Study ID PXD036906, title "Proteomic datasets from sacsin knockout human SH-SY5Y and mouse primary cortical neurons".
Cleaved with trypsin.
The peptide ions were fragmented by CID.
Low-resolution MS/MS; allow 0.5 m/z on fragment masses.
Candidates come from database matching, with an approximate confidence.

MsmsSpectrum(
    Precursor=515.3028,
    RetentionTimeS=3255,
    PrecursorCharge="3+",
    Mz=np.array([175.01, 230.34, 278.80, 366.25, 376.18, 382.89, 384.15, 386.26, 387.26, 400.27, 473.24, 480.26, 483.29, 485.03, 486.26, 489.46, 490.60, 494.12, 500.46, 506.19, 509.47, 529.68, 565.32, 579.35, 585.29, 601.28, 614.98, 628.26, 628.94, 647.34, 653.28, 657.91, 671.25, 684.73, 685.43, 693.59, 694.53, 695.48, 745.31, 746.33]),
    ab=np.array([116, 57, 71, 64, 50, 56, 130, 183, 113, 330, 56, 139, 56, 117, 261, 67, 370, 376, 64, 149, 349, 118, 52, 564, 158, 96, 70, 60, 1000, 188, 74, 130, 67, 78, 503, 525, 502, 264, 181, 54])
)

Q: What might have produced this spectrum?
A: {"[TMT6plex]-IGRNEC[Carbamidomethyl]VVVIR": "secure, 99%"}

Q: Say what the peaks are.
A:
y1: 175.01
b3++: 278.80
b5++ or b2: 400.27
b6++: 480.26
y4: 486.26
precursor-H2O+++: 509.47
b7++: 529.68
b8++: 579.35
y5: 585.29
y10++: 601.28
b9++: 628.94
b4-NH3: 653.28
b10++: 685.43
y6: 745.31
y6 isotope: 746.33